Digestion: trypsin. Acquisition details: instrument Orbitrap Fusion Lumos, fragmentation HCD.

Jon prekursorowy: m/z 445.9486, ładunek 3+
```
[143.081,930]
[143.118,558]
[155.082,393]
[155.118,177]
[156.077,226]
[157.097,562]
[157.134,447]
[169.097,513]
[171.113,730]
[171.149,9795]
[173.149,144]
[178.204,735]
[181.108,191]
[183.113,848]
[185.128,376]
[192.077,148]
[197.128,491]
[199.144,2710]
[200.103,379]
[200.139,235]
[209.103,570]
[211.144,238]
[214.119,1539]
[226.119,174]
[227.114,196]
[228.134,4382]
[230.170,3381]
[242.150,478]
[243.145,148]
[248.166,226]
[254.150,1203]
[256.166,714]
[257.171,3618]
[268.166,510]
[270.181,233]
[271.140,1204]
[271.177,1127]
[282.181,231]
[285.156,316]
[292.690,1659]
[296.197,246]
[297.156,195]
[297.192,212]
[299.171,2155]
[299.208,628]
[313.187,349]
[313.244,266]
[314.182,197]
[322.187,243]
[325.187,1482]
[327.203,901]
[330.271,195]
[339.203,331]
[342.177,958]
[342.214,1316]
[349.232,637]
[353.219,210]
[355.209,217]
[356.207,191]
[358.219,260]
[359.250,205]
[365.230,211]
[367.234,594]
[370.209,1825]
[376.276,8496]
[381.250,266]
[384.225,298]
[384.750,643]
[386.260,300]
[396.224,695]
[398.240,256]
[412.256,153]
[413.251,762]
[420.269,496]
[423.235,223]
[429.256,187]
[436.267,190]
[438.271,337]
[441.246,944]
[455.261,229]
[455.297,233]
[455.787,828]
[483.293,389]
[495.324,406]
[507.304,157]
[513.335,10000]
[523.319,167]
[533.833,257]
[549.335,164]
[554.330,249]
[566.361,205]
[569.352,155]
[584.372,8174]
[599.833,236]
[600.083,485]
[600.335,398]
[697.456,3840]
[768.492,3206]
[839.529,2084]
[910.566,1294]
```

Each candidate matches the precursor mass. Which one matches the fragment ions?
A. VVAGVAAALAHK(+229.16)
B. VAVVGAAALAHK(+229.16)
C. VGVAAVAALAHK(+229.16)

A; VVAGVAAALAHK(+229.16).

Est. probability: 99%
Annotation: 376.28 [y(1)] | 513.34 [y(2)] | 257.17 [y(2)^2] | 584.37 [y(3)] | 292.69 [y(3)^2] | 697.46 [y(4)] | 349.23 [y(4)^2] | 768.49 [y(5)] | 384.75 [y(5)^2] | 839.53 [y(6)] | 420.27 [y(6)^2] | 910.57 [y(7)] | 455.79 [y(7)^2] | 533.83 [y(9)^2] | 569.35 [y(10)^2] | 199.14 [b(2)] | 270.18 [b(3)] | 327.20 [b(4)] | 359.25 [y(1)-17] | 495.32 [y(2)-18] | 566.36 [y(3)-18] | 171.15 [a(2)] | 299.21 [a(4)] | 143.08 [internal AA] | 143.12 [internal VA-28] | 157.10 [internal GV] | 157.13 [internal AL-28] | 171.11 [internal VA] | 181.11 [internal AH-28] | 185.13 [internal AL] | 209.10 [internal AH] | 214.12 [internal AAA] | 228.13 [internal VAG] | 242.15 [internal VAA] | 256.17 [internal AAL] | 299.17 [internal AGVA] | 313.19 [internal VAAA] | 322.19 [internal LAH] | 230.17 [cleaved tag]